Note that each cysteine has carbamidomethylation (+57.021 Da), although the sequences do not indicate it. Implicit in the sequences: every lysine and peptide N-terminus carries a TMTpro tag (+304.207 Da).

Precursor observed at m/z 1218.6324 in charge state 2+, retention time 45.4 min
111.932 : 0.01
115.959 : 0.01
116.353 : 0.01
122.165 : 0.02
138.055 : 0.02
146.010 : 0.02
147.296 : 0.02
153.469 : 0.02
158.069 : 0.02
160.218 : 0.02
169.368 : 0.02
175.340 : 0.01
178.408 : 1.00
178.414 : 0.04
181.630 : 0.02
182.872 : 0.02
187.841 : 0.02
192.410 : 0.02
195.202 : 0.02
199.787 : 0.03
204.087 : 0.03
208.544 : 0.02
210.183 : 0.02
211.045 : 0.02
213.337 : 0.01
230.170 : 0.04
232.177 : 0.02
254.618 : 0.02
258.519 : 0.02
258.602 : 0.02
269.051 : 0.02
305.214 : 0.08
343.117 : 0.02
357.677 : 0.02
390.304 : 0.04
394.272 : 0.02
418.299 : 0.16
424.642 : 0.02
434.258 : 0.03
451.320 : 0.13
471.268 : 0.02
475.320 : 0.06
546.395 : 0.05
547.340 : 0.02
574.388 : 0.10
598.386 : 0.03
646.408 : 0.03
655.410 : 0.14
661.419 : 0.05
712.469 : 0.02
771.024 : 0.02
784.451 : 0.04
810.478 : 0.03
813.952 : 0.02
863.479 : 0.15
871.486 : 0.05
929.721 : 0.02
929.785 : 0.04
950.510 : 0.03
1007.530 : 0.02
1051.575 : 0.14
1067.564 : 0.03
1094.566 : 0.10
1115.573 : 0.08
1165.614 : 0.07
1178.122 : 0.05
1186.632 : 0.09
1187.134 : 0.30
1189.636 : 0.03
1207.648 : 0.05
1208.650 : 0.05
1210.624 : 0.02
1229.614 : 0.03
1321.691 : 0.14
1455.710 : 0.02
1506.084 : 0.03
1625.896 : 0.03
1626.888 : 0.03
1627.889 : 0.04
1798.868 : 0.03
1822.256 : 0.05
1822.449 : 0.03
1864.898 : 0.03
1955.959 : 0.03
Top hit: IGVSSDSGSINPM[+15.9949]SEGFK
Match confidence: secure, 99%
Next best: nothing close
PTMs: oxidation on M13
Formula: C92[13C]14H172N22[15N]4O36S
Monoisotopic mass: 2435.2499 Da
Precursor mass error: +0.1 ppm
Share of listed intensity explained: 43%
Cleavages seen: 15 of 17
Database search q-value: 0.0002
Taxon: Homo sapiens
Measured neutral mass: 2435.250 Da
Residues the ladder does not order: S5-D6, P12-M13
Interpreted peaks:
* 451.320 = y1
* 598.386 = y2
* 655.410 = y3
* 784.451 = y4
* 871.486 = y5
* 1115.573 = y7
* 1229.614 = y8
* 418.299 = b1
* 475.320 = b2
* 574.388 = b3
* 661.419 = b4
* 863.479 = b6
* 950.510 = b7
* 1007.530 = b8
* 1094.566 = b9
* 1207.648 = b10
* 1321.691 = b11
* 1051.575 = y7-CH4SO
* 1165.614 = y8-CH4SO
* 1798.868 = y15-CH4SO
* 1189.636 = b10-H2O
* 390.304 = a1
* 546.395 = a3
* 1186.632 = prec-CH4SO++
* 305.214 = tag ion
* 1208.650 = b10 isotope

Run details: Sample species: Homo sapiens. The sample: strain: HCT116; material: cell lysate; extract: soluble fraction after 48-58 °C heat gradient; multiplexed treatments: water control, O-acetyl-ADP-ribose, ADP-ribose, nicotinamide, NAD, AMP (1 mM each). Digested with trypsin. Instrument = Orbitrap Fusion Lumos; fragmentation = HCD.